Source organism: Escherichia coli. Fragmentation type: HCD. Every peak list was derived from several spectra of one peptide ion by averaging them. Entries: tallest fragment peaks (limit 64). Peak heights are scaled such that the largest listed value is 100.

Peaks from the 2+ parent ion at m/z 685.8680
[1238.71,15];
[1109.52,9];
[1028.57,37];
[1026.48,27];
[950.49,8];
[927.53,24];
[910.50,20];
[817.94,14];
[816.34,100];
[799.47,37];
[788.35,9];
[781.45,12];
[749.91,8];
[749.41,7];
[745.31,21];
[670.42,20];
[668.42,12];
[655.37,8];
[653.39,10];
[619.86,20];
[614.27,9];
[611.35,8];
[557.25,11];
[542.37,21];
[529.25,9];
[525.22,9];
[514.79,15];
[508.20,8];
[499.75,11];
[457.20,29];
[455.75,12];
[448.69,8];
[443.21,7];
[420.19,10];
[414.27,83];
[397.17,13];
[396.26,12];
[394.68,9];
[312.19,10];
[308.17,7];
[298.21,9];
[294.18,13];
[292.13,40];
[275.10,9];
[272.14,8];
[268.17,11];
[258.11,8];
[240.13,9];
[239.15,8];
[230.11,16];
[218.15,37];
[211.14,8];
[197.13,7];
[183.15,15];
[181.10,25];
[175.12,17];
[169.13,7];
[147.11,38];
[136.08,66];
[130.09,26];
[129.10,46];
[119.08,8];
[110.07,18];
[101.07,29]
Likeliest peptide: IGHLQIADNPHR (confidence 90%)
Calculated mass: 1369.7215 Da | Matched intensity: 7% | Bond coverage: 3 of 11 | Protein: Hydroxypyruvate isomerase (hyi, P30147) | Position in protein: 200-211 | Order taken from the database: I1-H3, Q5-H11
Peak assignments:
  101.07 imm Q
  110.07 imm H
  175.12 y1
  308.17 b3
  950.49 y8